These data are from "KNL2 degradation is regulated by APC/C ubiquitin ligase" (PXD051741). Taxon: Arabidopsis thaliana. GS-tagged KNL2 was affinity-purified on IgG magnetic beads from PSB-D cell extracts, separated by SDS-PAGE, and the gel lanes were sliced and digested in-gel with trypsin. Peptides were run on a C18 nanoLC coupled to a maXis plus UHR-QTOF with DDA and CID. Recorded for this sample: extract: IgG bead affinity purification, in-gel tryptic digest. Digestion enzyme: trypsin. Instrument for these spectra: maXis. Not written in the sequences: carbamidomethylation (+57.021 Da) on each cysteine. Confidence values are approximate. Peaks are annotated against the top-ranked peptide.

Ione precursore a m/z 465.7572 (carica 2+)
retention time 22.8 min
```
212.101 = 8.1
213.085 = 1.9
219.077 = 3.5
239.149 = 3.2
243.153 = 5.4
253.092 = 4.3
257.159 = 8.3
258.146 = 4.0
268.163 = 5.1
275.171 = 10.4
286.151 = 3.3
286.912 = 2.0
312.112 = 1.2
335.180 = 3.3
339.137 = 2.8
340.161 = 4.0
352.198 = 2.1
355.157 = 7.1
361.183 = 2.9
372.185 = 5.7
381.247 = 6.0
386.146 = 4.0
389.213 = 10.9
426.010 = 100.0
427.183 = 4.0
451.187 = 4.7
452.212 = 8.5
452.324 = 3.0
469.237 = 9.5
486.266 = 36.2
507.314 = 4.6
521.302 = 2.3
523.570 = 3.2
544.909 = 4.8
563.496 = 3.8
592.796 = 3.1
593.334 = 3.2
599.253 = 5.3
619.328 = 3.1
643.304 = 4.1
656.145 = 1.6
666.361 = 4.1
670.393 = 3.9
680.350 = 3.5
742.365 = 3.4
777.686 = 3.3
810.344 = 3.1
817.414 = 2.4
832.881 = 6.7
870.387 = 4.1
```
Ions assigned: y2 at 275.171, y3 at 389.213, y4 at 486.266, y6 at 670.393, y2-H2O at 257.159, y2-NH3 at 258.146, y3-NH3 at 372.185, y4-NH3 at 469.237, b3-CH4SO at 268.163, b4-CH4SO at 381.247, internal PNQ at 340.161
Proposed sequence: LM(ox)ALPNQK (0.99)
Modifications: oxidation on M2
Molecular formula: C40H71N11O12S
Theoretical neutral mass: 929.5004 Da
Precursor mass error: -0.6 ppm
Precursor neutral mass: 929.500 Da
Order taken from the database: L1-M2, A3-L4, Q7-K8